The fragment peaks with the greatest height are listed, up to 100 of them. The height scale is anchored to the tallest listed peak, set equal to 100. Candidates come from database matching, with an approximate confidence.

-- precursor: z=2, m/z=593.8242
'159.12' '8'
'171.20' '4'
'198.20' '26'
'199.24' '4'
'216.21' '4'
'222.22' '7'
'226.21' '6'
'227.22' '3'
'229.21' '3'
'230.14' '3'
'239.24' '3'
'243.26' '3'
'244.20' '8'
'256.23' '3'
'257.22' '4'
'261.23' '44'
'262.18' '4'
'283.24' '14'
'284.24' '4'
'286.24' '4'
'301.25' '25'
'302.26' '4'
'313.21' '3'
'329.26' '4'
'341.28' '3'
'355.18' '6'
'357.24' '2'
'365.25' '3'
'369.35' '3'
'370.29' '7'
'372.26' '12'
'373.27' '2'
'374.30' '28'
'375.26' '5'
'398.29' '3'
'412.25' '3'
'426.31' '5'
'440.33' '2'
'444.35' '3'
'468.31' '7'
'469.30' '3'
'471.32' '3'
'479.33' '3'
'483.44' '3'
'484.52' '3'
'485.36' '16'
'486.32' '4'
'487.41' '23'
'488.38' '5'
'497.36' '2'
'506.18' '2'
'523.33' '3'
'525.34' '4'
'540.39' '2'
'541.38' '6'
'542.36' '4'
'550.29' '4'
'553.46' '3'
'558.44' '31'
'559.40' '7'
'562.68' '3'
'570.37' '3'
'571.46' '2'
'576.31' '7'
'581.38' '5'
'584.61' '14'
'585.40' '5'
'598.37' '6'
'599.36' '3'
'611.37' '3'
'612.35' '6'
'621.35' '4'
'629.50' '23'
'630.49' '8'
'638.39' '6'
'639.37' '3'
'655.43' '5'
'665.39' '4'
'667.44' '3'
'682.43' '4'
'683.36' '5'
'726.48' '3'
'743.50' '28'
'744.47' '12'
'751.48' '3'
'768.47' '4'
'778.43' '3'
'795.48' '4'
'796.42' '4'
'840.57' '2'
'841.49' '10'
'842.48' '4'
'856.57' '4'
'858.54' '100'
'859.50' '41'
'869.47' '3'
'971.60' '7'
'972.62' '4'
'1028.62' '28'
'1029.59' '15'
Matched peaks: 159.12 [b2], 198.20 [b3-H2O], 216.21 [b3], 243.26 [y2-H2O], 244.20 [y2-NH3], 261.23 [y2], 301.25 [a4], 329.26 [b4], 357.24 [y3-NH3], 372.26 [y7^2+], 374.30 [y3], 375.26 [y3 isotope], 426.31 [b5-H2O], 444.35 [b5], 487.41 [y4], 488.38 [y4 isotope], 558.44 [y5], 559.40 [y5 isotope], 611.37 [b7-H2O], 629.50 [y6], 630.49 [y6 isotope], 682.43 [b8-H2O], 683.36 [b8-NH3], 726.48 [y7-NH3], 743.50 [y7], 744.47 [y7 isotope], 795.48 [b9-H2O], 840.57 [y8-H2O], 841.49 [y8-NH3], 842.48 [y8-NH3 isotope], 858.54 [y8], 859.50 [y8 isotope], 971.60 [y9], 972.62 [y9 isotope], 1028.62 [y10], 1029.59 [y10 isotope]
Peptide call: GTGIDNAALINK
Probability: 0.99
Mods: none
Chemical formula: C50H87N15O18
Theoretical neutral mass: 1185.6354 Da
Precursor mass error: -1.3 ppm
Bond coverage: 9 of 11
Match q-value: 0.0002
Order not fixed by the main ion series: G1-T2, N11-K12

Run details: Sample conditions: organism: enrichment culture (Acetobacterium wieringae and Comamonas sp.); material: cells; medium: H2/bicarbonate minimal medium; treatment: no isoprene; time: 10 days. The proteins underwent trypsin digestion. Acquisition details: instrument Orbitrap Fusion Lumos, fragmentation HCD. Fragment masses are of low resolution, good to about 0.5 m/z.